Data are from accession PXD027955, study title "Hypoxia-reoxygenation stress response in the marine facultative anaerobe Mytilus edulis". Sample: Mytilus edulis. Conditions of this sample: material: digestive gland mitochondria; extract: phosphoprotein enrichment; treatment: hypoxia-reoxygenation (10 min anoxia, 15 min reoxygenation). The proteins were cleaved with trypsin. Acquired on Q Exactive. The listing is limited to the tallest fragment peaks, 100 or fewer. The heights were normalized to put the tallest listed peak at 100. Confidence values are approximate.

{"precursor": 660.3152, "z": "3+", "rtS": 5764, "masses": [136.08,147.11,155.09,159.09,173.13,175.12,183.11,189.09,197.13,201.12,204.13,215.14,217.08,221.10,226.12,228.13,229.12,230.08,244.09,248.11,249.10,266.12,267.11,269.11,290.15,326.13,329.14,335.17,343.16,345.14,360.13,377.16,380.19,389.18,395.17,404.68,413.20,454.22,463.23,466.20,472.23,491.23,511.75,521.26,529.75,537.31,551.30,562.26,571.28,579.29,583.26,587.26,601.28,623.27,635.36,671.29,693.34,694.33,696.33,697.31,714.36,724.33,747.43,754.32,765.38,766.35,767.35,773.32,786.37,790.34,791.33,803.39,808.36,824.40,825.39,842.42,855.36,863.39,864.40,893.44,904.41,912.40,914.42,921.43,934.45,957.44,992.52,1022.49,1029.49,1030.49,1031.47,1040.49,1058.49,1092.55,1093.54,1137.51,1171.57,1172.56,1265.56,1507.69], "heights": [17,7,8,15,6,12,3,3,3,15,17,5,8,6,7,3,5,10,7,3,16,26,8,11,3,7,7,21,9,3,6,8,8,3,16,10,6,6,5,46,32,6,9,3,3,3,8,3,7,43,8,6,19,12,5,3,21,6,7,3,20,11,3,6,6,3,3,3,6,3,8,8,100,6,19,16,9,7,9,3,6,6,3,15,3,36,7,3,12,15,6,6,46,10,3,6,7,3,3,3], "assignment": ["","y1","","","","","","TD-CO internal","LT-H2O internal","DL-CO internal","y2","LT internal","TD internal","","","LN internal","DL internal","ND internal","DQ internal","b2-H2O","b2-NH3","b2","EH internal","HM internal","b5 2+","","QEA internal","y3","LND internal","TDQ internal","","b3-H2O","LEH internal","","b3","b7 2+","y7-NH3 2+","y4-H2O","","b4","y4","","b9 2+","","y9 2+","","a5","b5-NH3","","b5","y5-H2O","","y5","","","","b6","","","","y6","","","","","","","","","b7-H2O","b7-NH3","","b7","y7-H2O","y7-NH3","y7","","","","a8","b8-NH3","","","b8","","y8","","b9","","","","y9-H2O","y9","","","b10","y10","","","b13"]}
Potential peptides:
- HQEALNDLTDQLEHMGK (99%)
Calculated mass: 1977.9214 Da; Precursor error: +1.2 ppm; Matched intensity: 71%; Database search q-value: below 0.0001; Source protein: Paramyosin (MEDL_24660, A0A8S3RM96); Neutral mass: 1977.924 Da